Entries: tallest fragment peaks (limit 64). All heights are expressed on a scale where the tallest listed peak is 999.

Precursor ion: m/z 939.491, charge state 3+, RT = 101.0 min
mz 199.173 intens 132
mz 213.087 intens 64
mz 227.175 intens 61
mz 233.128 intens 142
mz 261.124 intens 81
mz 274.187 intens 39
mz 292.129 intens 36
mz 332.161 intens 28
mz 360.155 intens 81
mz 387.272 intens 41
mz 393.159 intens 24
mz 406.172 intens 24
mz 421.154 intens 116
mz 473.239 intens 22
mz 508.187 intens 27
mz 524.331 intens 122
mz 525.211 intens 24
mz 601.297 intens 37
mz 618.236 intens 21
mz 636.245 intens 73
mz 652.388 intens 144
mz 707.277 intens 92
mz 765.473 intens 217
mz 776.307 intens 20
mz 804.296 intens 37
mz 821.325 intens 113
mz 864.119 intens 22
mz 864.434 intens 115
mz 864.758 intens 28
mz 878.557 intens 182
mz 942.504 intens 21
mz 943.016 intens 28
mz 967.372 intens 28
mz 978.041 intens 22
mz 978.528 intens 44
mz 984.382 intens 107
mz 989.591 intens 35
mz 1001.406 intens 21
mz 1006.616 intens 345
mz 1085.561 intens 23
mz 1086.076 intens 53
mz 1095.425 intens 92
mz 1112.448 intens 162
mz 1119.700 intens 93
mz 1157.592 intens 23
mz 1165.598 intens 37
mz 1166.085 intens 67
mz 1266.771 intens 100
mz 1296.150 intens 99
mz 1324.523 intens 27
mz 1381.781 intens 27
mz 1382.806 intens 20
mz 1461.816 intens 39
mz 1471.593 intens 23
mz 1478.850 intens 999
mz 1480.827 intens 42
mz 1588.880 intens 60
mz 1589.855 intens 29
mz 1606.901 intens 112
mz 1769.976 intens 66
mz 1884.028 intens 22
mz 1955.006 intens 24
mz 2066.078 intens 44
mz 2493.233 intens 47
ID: ILPYC[Carbamidomethyl]SQANYQPDFIQLLQHIVR 99%
Monoisotopic mass: 2815.4480 Da; Bond coverage: 19 of 22; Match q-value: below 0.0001
Annotation:
mz,ion
213.087,int(PD)
227.175,b2+
233.128,int(PY-CO)
261.124,int(PY)
274.187,y2+
292.129,int(YQ)
360.155,int(PDF)
387.272,y3+
406.172,int(NYQ)
421.154,int(PYC[Carbamidomethyl])
473.239,int(PDFI)
508.187,int(PYC[Carbamidomethyl]S)
524.331,y4+
601.297,int(PDFIQ)
636.245,int(PYC[Carbamidomethyl]SQ)
652.388,y5+
707.277,int(PYC[Carbamidomethyl]SQA)
765.473,y6+
878.557,y7+
942.504,y15++
978.041,y16++
989.591,y8-NH3+
1006.616,y8+
1085.561,y18++
1119.700,y9+
1165.598,y19++
1266.771,y10+
1381.781,y11+
1461.816,y12-NH3+
1478.850,y12+
1588.880,y13-H2O+
1606.901,y13+
1769.976,y14+
1884.028,y15+
2066.078,y17-NH3+
2493.233,y20+

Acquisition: The sample was sourced from Sordaria macrospora. Sample details: strain: R19027 (wild type); genotype: wild type; genome: PRJNA391581; material: mycelium; time: 7 days; medium: BMM liquid medium; method: trypsin digestion, pH 8. Enzymatic digestion was performed using trypsin.